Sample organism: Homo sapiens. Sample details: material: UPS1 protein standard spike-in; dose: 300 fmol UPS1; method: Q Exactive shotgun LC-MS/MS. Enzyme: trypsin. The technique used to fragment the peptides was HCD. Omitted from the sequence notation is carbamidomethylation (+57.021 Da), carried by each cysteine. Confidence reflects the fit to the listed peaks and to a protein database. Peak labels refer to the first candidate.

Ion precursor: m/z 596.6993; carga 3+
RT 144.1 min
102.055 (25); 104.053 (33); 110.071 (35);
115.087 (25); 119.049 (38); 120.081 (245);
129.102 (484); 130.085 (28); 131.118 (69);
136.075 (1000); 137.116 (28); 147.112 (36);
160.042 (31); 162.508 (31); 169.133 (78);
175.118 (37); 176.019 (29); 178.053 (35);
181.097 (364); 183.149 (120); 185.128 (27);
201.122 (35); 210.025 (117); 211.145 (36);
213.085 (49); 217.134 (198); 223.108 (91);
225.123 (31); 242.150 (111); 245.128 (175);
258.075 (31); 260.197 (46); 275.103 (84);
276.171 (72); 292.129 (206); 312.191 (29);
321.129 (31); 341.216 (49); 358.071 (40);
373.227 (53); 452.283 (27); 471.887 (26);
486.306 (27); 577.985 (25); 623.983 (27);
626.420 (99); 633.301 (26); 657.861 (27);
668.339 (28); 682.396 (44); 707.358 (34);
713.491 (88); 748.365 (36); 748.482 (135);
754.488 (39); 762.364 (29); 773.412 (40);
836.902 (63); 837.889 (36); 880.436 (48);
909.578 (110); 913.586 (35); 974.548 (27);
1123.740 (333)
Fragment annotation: 147.112 = y1 | 260.197 = y2 | 713.491 = y7 | 1123.740 = y11 | 626.420 = y12²⁺ | 748.482 = y14²⁺ | 292.129 = b2 | 129.102 = y1-H2O | 130.085 = y1-NH3 | 275.103 = b2-NH3 | 183.149 = internal PL-CO | 201.122 = internal LS | 211.145 = internal PL | 217.134 = internal PF-CO | 245.128 = internal PF | 276.171 = internal FK | 341.216 = internal IGGI | 486.306 = internal FKPL | 120.081 = Imm-F | 136.075 = Imm-Y
Leading candidate: YQPFKPLSIGGIIILK isolated at M+1
Confidence: 90%
Competing matches: none in contention
PTMs: none
Chemical formula: C88H143N19O20
Calculated monoisotopic mass: 1786.0757 Da
Share of listed intensity explained: 61%
Observed mass: 1787.076 Da (M+1 peak)
Residues the ladder does not order: Y1-Q2, P3-F4, P6-I9, G10-I14